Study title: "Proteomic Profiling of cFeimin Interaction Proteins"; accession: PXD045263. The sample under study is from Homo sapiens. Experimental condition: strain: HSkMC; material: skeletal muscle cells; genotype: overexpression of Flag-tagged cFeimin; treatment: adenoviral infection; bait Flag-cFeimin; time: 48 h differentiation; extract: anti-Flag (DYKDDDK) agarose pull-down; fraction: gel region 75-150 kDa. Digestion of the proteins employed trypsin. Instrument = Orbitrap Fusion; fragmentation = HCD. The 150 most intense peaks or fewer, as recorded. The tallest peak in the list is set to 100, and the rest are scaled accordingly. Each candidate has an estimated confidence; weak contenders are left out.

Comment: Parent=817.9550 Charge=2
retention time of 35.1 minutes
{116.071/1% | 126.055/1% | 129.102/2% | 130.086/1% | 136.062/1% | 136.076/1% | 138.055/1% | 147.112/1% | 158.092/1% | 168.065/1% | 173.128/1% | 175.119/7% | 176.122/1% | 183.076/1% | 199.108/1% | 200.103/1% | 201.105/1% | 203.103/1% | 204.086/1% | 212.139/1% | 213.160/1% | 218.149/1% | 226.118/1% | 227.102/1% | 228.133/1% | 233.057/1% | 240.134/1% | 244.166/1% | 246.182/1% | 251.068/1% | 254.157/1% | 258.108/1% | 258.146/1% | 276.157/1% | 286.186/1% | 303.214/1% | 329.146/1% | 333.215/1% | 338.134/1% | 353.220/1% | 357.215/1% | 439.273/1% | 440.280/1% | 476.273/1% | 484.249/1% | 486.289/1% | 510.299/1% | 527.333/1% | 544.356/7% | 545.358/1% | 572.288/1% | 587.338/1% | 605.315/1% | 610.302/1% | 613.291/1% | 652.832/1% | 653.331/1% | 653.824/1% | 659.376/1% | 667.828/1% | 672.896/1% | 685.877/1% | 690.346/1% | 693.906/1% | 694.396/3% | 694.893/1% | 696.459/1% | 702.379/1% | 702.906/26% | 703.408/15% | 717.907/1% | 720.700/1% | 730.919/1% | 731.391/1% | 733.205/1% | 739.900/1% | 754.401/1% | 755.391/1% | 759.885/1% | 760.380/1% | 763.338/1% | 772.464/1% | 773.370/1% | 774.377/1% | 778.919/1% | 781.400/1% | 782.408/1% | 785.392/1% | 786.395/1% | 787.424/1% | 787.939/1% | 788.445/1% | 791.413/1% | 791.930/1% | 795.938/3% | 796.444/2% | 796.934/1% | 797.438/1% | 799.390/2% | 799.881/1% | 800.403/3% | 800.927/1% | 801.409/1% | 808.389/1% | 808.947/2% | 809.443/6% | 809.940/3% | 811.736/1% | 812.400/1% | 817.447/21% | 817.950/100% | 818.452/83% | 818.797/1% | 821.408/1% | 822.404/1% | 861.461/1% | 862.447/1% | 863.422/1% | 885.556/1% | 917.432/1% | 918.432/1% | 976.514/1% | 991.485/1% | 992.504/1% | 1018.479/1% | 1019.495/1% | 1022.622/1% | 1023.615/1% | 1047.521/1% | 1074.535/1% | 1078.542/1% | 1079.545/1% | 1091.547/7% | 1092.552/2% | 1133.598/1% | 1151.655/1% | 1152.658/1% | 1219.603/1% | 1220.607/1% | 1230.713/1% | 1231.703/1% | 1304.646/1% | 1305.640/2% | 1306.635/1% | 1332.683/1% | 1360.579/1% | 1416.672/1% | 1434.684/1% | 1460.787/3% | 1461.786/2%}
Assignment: TEPREHLLDQLKR (99%)
Monoisotopic mass: 1633.8900 Da
Intensity explained: 78%
Protein's organism: Homo sapiens
Precursor neutral mass: 1633.895 Da
Peaks accounted for:
| m/z | ion |
|---|---|
| 175.119 | y1 |
| 303.214 | y2 |
| 544.356 | y4 |
| 659.376 | y5 |
| 772.464 | y6 |
| 885.556 | y7 |
| 1022.622 | y8 |
| 1151.655 | y9 |
| 702.906 | y11 2+ |
| 484.249 | b4 |
| 613.291 | b5 |
| 863.422 | b7 |
| 976.514 | b8 |
| 1091.547 | b9 |
| 1219.603 | b10 |
| 610.302 | b10 2+ |
| 1332.683 | b11 |
| 1460.787 | b12 |
| 158.092 | y1-NH3 |
| 286.186 | y2-NH3 |
| 527.333 | y4-NH3 |
| 693.906 | y11-H2O 2+ |
| 694.396 | y11-NH3 2+ |
| 1074.535 | b9-NH3 |
| 203.103 | a2 |
| 808.947 | precursor-H2O 2+ |
| 809.443 | precursor-NH3 2+ |
| 817.950 | precursor 2+ |
| 199.108 | EP-CO internal |
| 227.102 | EP internal |
| 176.122 | y1 isotope |
| 545.358 | y4 isotope |
| 694.893 | y11-NH3 2+ isotope |
| 703.408 | y11 2+ isotope |
| 809.940 | precursor-NH3 2+ isotope |
| 818.452 | precursor 2+ isotope |
| 1092.552 | b9 isotope |
| 1152.658 | y9 isotope |
| 1220.607 | b10 isotope |
| 1461.786 | b12 isotope |